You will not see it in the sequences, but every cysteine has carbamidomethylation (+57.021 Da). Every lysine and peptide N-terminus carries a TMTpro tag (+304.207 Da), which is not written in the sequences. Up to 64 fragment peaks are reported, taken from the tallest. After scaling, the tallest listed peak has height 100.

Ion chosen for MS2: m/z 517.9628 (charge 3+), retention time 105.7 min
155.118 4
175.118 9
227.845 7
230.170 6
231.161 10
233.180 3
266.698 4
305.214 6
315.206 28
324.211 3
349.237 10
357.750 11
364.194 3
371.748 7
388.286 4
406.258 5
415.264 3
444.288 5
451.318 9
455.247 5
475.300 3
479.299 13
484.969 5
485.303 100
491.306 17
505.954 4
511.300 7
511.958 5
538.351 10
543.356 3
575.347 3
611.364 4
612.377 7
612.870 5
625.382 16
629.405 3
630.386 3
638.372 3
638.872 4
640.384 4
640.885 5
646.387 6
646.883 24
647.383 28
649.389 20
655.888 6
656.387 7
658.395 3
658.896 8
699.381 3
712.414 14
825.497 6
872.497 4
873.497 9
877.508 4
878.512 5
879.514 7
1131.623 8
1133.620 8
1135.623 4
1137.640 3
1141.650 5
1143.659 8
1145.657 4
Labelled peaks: y1 +K = 451.318 | y2 +S = 538.351 | y3 +S = 625.382 | y4 +S = 712.414 | y5 +I = 825.497 | b1++ +R = 231.161 | b3++ +VS(+79.97) = 364.194 | b2-NH3 = 543.356 | b3-H3PO4 = 629.405 | b3-H3PO4++ = 315.206 | b4-H3PO4++ = 371.748 | b5-H3PO4++ = 415.264 | b5-H2O++ = 455.247 | a3 = 699.381 | precursor-H3PO4+++ = 485.303 | precursor-H2O+++ = 511.958 | tag ion = 305.214
Peptide call: RVS(+79.97)ISSSK 99%
Mods: phosphorylation on S3
Molecular formula: C51[13C]14H117N14[15N]4O22P
Cleavages seen: 6 of 7
From protein: PDZ domain-containing protein 2 (PDZD2, O15018)
Protein positions: 1003-1010
Protein's organism: Homo sapiens

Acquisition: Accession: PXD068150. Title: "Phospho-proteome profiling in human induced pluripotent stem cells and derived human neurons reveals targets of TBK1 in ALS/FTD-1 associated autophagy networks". The sample derives from Homo sapiens. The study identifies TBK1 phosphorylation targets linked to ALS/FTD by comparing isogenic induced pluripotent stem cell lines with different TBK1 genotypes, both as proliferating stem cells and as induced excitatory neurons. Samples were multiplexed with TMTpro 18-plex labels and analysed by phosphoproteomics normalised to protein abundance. Sample conditions: method: TMTpro 18-plex, Orbitrap HCD MS2. Protease used: trypsin. Ion dissociation was performed by HCD.